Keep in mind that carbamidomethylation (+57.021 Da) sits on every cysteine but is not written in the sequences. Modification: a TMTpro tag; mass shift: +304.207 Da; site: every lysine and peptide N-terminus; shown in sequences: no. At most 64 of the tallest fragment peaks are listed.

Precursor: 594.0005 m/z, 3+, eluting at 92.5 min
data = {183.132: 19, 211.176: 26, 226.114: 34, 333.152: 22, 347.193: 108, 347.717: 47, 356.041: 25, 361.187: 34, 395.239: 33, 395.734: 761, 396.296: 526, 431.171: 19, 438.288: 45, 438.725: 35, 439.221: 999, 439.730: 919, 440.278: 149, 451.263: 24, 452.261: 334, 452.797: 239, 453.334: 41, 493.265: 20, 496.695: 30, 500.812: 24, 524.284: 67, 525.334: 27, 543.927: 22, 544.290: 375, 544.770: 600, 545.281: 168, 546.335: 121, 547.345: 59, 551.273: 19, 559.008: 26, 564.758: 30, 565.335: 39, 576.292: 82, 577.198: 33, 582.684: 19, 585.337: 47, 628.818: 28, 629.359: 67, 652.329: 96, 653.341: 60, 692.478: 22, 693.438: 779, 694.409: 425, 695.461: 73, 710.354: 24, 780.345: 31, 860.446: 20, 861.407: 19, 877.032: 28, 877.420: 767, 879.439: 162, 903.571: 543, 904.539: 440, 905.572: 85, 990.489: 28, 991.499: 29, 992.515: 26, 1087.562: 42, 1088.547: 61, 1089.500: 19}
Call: LAGFPLPQGAYWR (confidence 0.90)
PTMs: only the fixed ones; Mass error: +0.2 ppm; Bonds covered: 5 of 12; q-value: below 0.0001; Order taken from the database: L1-F4, P7-Q8, G9-Y11, W12-R13
Assignments: 361.187 y2+ | 652.329 y5+ | 877.420 y7+ | 439.221 y7++ | 990.489 y8+ | 1087.562 y9+ | 544.290 y9++ | 693.438 b4+ | 903.571 b6+ | 439.730 y7++ M+1 | 653.341 y5+ M+1 | 991.499 y8+ M+1 | 992.515 y8+ M+2

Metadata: The biological material was derived from Streptomyces formicae. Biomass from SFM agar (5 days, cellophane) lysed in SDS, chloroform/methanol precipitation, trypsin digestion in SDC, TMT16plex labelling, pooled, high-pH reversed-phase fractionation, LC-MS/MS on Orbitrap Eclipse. The sample: material: whole-cell biomass; medium: SFM agar; time: 5 days growth. Digestion was done with trypsin. Spectra from Orbitrap Eclipse, fragmentation method CID.